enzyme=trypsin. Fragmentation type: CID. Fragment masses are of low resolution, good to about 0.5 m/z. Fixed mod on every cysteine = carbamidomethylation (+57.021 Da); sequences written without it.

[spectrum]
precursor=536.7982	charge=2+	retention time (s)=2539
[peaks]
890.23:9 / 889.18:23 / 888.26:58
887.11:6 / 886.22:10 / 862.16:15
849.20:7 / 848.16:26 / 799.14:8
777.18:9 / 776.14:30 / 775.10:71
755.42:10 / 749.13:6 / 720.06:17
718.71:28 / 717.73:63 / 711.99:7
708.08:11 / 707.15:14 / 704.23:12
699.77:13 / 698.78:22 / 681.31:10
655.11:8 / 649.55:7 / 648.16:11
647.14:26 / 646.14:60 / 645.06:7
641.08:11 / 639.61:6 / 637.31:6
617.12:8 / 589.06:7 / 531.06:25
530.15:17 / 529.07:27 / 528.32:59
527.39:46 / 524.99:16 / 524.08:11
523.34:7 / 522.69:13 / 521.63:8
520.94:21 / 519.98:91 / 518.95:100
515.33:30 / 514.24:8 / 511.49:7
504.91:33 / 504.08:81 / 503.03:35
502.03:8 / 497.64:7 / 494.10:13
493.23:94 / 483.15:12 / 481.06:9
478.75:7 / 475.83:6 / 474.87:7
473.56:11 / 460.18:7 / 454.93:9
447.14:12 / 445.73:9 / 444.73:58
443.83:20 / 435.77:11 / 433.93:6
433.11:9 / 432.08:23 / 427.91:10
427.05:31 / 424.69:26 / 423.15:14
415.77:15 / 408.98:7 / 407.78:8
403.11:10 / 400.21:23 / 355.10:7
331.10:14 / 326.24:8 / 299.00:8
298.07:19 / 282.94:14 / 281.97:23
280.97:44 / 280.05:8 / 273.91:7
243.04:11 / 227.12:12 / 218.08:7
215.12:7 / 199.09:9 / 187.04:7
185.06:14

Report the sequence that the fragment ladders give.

The precursor ion at m/z 536.7982 carries charge 2+, so its neutral mass is 1071.582 Da.

y ions, from the C-terminus, starting at water plus a proton (19.018):
y2 218.08: +199.06 = a gap that could be A + K/Q
y3 331.10: +113.02 = L/I
y4 432.08: +100.98 = T
y5 531.06: +98.98 = V
y6 646.14: +115.08 = D
y7 775.10: +128.96 = E
y8 888.26: +113.16 = L/I
Subtracting the last y ion from MH+: 184.33 = a gap that could be A + L/I, or P + S

b ions: N-terminus first, starting mass one proton (1.007):
b ion 298.07: +297.06 = a gap that could be C(+57.02) + H
b ion 427.05: +128.98 = E
b ion 641.08: +214.03 = a gap that could be D + V, or L/I + T

Reading, N- to C-terminus: [184.33]LEDVTL[199.06] (unresolved stretches are given as masses). L is written for L/I.

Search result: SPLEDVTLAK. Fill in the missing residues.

SP weighs 184.085, for the gap of 184.33.
AK weighs 199.132, for the gap of 199.06.
Whole peptide: calculated 1071.581 Da, measured 1071.582.

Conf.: confident, 99%
Identified fragments: y2 at 218.08; b3-H2O at 280.05; b3 at 298.07; y3 at 331.10; b4 at 427.05; b4 isotope at 427.91; y4 at 432.08; y4 isotope at 433.11; y8++ at 444.73; y9++ at 493.23; b5-H2O at 524.08; prec-H2O++ at 527.39; y5 at 531.06; b6 at 641.08; y6 at 646.14; y6 isotope at 647.14; y7 at 775.10; y7 isotope at 776.14; y8 at 888.26; y8 isotope at 889.18